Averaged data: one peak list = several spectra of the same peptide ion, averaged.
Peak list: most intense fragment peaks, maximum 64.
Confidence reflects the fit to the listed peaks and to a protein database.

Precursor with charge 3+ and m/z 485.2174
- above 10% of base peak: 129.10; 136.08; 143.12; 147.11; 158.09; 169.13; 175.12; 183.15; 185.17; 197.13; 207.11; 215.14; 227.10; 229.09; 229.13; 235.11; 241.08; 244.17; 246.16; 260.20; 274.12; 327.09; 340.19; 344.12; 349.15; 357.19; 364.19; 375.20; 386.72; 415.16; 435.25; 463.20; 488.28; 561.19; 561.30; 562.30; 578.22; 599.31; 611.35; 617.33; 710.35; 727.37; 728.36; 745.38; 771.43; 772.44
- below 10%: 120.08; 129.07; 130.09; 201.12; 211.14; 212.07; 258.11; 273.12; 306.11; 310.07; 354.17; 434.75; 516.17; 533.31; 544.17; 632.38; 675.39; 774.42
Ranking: {"YANNDMQELEAR": "confident, 99%"}
Formula: C59H92N18O23S; Theoretical neutral mass: 1452.6303 Da; Bond coverage: 10 of 11; From protein: 2-amino-3-ketobutyrate coenzyme A ligase (kbl, P0AB77); Residues: 153-164; Protein's organism: Escherichia coli; Stretches of unproven order: Y1-A2
Explained peaks: imm(Y) 136.08, y1-NH3 158.09, y1 175.12, a2 207.11, int NN 229.09, y2-NH3 229.13, b2 235.11, y2 246.16, int QE 258.11, int NND 344.12, b3 349.15, y3-H2O 357.19, y6-H2O 2+ 364.19, y3 375.20, int ANND 415.16, b4 463.20, y4 488.28, b5-NH3 561.19, b5 578.22, y5-H2O 599.31, y5 617.33, y6-H2O 727.37, y6-NH3 728.36, y6 745.38

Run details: This sample is of Escherichia coli origin. Method used for fragmentation: HCD.